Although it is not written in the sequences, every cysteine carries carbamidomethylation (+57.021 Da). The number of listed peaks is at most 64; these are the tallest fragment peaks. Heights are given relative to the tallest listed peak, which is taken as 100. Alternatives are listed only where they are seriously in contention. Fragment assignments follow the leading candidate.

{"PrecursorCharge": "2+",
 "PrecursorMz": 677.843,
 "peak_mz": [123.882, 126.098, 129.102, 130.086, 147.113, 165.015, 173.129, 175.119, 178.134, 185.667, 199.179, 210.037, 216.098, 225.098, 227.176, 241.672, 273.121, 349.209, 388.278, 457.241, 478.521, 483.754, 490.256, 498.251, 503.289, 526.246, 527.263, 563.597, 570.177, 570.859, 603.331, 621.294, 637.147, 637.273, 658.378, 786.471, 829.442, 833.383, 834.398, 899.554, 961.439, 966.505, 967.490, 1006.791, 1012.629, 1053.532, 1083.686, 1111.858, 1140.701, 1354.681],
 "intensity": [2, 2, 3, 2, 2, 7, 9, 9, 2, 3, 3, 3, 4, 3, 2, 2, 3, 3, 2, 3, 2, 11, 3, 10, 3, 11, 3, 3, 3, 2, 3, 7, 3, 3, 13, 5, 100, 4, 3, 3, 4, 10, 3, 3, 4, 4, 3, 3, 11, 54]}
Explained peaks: y(1) +R at 175.119, y(4) +VSE at 490.256, y(7) +PLE at 829.442, y(8) +H at 966.505, y(8) 2+ at 483.754, y(9) +S at 1053.532, y(9) 2+ at 527.263, y(11) 2+ +GM at 621.294, b(5) at 526.246, a(5) at 498.251, parent at 1354.681, internal-SH at 225.098
Best candidate: LGMSHPLEVSER (99%)
Modifications: none | Formula: C57H95N17O19S | Monoisotopic mass: 1353.6711 Da | Explained intensity: 62% | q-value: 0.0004 | Observed mass: 1353.671 Da | Order taken from the database: G2-M3, P6-E8, V9-E11

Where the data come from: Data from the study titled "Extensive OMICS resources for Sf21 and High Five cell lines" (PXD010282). Species in the dataset: Spodoptera frugiperda and Trichoplusia ni. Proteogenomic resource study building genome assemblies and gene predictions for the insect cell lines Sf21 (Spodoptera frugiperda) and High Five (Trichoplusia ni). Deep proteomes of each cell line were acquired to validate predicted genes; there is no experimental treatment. Experimental condition: strain: High Five; material: cells; extract: tryptic peptides, high pH reversed-phase prefractionated; method: MaxQuant Andromeda peak list, HCD FTMS. The peptides result from digestion with trypsin. The software merged each recognised isotope cluster into one peak at charge 1.